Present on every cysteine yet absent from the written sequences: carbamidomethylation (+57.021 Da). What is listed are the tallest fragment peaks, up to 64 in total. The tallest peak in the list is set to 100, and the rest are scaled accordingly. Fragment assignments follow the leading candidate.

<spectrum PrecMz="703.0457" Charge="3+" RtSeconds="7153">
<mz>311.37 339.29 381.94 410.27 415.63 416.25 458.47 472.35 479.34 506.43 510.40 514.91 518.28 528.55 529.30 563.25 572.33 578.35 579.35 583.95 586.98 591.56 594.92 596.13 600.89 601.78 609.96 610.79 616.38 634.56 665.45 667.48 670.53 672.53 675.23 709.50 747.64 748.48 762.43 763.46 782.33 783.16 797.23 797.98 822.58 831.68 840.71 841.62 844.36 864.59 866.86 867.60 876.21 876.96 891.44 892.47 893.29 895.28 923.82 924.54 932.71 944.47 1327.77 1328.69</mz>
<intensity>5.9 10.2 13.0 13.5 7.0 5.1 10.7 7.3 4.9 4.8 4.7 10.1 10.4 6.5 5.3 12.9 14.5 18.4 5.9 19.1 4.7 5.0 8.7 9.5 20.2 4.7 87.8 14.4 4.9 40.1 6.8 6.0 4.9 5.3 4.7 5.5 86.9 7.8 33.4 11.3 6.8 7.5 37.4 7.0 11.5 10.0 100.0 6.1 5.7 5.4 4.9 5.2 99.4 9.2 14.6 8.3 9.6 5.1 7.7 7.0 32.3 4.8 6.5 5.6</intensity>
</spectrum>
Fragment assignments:
381.94  y7++
410.27  b4-H2O
510.40  y9++
518.28  y5
583.95  y10++
634.56  y11++
665.45  y6
709.50  b7-H2O
747.64  y13++
762.43  y7
763.46  y7 M+1
797.23  y14++
822.58  b8-H2O
831.68  y15-H2O++
840.71  y15++
876.21  y16++
891.44  y8
892.47  y8 M+1
932.71  y17++
1327.77  b12-H2O
Candidate peptides:
1. ENIASVLITFKEPFGTQGR, high, 99%
Modifications: none
Calculated monoisotopic mass: 2106.1110 Da
Precursor error: +2.0 ppm
Intensity explained: 58%
Cleavages seen: 12 of 18
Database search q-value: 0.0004
Protein: Glucose-6-phosphate 1-dehydrogenase (G6pd, P12646)

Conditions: The sample derives from Drosophila melanogaster. Proteins were subjected to digestion with trypsin. MS2 spectra: CID, acquired on LTQ Orbitrap Velos. Low-resolution MS/MS; allow 0.5 m/z on fragment masses.